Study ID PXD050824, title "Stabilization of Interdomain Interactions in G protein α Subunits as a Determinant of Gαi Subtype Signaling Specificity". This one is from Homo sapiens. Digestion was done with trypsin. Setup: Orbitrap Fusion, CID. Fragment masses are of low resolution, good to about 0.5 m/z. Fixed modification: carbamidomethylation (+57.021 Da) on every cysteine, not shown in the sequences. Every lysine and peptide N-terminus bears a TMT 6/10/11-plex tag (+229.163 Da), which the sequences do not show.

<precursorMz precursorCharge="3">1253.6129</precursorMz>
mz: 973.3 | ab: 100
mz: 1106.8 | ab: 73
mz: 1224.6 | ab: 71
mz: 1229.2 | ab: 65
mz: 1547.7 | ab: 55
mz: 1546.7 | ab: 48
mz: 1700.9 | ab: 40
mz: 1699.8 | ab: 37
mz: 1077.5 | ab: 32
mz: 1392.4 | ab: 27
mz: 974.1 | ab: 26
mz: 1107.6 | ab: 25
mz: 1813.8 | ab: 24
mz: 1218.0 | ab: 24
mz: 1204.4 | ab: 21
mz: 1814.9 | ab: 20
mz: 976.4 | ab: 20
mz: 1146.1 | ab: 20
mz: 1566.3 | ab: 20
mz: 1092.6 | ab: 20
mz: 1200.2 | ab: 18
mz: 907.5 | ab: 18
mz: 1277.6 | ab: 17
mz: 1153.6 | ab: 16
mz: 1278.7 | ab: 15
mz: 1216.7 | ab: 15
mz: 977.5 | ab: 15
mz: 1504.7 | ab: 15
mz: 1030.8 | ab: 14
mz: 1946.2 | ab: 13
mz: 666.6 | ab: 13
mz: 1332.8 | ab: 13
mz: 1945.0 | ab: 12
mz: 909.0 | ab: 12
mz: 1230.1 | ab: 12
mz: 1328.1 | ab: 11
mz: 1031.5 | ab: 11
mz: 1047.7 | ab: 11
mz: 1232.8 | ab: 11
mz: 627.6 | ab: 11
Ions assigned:
ion	m/z
y8	976.4
y9 +T	1077.5
y11 +TV	1277.6
y14 +PGD	1546.7
y17 +PGL	1813.8
y17(2+)	907.5
y25(2+)	1328.1
y30(2+)	1566.3
b10(2+)	666.6
b15(2+)	909.0
b16(2+) +E	973.3
b19(2+) +PGL	1106.8
b25(2+)	1392.4
b27(2+) +PQ	1504.7
b22-H2O(2+)	1232.8
b24-H2O(2+)	1332.8
y32-H2O(2+) or y16-NH3	1699.8
y8 M+1	977.5
y11 M+1	1278.7
y14 M+1	1547.7
y17 M+1	1814.9
Proposed peptide: LQ[Deamidated]RPPPEGPESPETAEPGLPGDTVTPQPDCGFR, 30% / LQRPPPEGPESPETAEPGLPGDTVTPQPDCGFR picked at isotope +1, 25%
A deamidated peptide is hard to tell from a heavier isotope of the unmodified one.
Precursor neutral mass: 3757.817 Da